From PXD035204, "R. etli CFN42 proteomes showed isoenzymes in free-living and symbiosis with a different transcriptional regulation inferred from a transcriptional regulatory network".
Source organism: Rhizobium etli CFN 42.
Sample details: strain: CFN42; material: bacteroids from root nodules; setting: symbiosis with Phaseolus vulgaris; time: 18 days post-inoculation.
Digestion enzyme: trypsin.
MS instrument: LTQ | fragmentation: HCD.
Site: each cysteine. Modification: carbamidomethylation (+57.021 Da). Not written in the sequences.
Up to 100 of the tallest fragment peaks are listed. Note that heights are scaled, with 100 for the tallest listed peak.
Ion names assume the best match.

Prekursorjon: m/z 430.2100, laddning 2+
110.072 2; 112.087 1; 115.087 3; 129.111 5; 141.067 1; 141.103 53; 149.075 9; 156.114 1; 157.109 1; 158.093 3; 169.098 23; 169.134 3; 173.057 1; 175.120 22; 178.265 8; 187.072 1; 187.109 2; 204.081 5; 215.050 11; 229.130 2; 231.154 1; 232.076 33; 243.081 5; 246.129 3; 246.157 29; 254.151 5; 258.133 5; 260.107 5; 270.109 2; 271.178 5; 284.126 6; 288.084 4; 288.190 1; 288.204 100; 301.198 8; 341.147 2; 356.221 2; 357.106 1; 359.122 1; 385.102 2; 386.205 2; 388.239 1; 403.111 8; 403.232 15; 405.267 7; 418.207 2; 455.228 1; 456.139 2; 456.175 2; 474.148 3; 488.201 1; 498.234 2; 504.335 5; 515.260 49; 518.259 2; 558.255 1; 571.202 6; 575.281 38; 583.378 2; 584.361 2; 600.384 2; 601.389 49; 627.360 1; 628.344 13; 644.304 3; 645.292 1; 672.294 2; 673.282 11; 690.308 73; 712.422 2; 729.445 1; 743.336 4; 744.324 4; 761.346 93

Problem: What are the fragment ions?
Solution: 112.087 (imm. R-NH3), 157.109 (y1-H2O), 158.093 (y1-NH3), 175.120 (y1), 204.081 (a2), 229.130 (y2-NH3), 232.076 (b2), 246.157 (y2), 258.133 (y5++), 270.109 (internal PGD), 341.147 (internal PGDA), 418.207 (y4), 498.234 (y5-NH3), 515.260 (y5), 628.344 (y6)

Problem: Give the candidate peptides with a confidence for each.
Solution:
- ACIPGDAR - very strong

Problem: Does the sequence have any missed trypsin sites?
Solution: None present.

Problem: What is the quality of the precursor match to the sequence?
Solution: Calculated m/z 430.2082 implies an error of +4.3 ppm.

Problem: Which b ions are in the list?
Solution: b2.

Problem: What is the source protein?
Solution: Nitrogenase iron-molybdenum cofactor biosynthesis protein NifE (RHE_PD00199, Q8KL98), residues 225 to 232.